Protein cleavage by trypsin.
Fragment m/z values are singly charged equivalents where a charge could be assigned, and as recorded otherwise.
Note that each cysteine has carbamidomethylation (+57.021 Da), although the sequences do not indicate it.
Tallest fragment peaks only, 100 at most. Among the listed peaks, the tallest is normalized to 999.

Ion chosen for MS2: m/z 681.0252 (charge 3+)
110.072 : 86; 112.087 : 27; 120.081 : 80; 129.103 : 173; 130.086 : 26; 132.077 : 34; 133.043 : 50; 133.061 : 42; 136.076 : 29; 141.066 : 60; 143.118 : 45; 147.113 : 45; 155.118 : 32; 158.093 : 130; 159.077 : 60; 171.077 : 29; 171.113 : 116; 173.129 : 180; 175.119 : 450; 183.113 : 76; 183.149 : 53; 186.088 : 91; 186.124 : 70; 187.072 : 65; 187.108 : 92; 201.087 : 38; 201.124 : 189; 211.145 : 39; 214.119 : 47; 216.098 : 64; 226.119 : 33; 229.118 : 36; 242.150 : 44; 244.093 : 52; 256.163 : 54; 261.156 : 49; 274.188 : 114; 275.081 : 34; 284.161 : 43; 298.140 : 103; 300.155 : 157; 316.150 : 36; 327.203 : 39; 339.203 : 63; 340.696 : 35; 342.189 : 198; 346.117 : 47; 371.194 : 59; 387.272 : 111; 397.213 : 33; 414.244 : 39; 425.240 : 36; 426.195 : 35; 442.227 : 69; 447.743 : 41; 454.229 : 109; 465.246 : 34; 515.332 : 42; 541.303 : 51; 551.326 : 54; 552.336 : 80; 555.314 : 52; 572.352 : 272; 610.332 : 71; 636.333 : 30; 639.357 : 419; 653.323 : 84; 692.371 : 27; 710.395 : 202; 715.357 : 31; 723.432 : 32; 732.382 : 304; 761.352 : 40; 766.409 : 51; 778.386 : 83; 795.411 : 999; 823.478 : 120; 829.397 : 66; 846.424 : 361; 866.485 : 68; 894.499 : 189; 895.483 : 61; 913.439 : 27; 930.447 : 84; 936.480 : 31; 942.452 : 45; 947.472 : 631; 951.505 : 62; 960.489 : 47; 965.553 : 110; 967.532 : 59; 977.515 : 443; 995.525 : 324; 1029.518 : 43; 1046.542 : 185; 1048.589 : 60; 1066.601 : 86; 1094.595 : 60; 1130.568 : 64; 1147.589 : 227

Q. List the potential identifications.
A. NARPLQDVTVTNCGQLVR (99%)

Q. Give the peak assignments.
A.
b7: 795.41
y8: 947.47
y1: 175.12
b9-H2O: 977.52
y7: 846.42
b9: 995.53
y6: 732.38
y5: 572.35
y10: 1147.59
b3: 342.19
int VT: 201.12
y9: 1046.54
int VT-CO: 173.13
a2: 158.09
y2: 274.19
y3: 387.27
int PLQD: 454.23
int DVT-H2O: 298.14
b2: 186.09
a10: 1066.60
y8-NH3: 930.45
b7-NH3: 778.39
int VT-H2O: 183.11
y7-NH3: 829.40
y10-NH3: 1130.57
int TN: 216.10
int PLQ: 339.20
b10: 1094.60
a9: 967.53
int PL-CO: 183.15
int QD: 244.09
imm C(cam): 133.04
int CGQ: 346.12
int LQ: 242.15
y9-NH3: 1029.52
y4: 515.33
b8^2+: 447.74
int PL: 211.15
int DVT: 316.15
b6^2+: 340.70
int NC: 275.08
y6-NH3: 715.36
imm R-NH3: 112.09

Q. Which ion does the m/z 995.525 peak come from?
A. It is b9 at m/z 995.525: the first 9 residues (NARPLQDVT), charge 1+.

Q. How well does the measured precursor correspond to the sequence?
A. The expected m/z is 681.0251, making the error +0.2 ppm.